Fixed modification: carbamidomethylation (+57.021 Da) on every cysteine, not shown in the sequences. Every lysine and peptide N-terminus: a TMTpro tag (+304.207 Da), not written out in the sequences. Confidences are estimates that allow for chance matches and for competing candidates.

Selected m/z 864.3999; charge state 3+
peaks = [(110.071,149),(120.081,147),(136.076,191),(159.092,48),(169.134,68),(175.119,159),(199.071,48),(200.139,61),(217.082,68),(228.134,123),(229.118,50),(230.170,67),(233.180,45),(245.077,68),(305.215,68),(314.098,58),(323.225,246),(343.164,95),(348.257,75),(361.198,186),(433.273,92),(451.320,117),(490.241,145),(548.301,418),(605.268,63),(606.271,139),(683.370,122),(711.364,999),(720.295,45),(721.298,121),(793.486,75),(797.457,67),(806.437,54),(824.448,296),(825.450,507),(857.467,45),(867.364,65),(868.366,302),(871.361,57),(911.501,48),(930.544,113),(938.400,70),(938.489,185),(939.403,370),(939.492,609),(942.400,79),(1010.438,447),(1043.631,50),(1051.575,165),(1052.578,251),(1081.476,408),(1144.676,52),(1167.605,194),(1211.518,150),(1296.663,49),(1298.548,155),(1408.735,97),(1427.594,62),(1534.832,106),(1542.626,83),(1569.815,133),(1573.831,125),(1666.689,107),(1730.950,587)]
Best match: QDYINLDESEAAAFDDEWR (confidence 0.99)
Calculated monoisotopic mass: 2590.1784 Da | Error: -0.2 ppm | Bonds covered: 13 of 18 | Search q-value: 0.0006 | Source protein: Myeloid leukemia factor 2 (Mlf2, A0ABK0LWT5) | Organism: Rattus norvegicus | Precursor neutral mass: 2590.178 Da
Identified fragments:
120.081,Imm-F
136.076,Imm-Y
159.092,Imm-W
175.119,y1
305.215,tag ion
343.164,internal NLD
361.198,y2
433.273,b1
490.241,y3
548.301,b2
605.268,y4
683.370,a3
711.364,b3
720.295,y5
806.437,b4-18
824.448,b4
867.364,y6
938.400,y7
938.489,b5
1051.575,b6

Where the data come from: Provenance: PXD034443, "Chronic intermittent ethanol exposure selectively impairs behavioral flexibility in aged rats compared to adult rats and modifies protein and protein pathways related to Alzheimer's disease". Taxonomy: Rattus norvegicus. Recorded for this sample: material: hippocampus; time: aged (70 weeks old at start); tmt mix: ethanol gavage and water gavage rats; fraction: 5. Enzyme used for proteolysis: trypsin. MS/MS acquired on Q Exactive HF.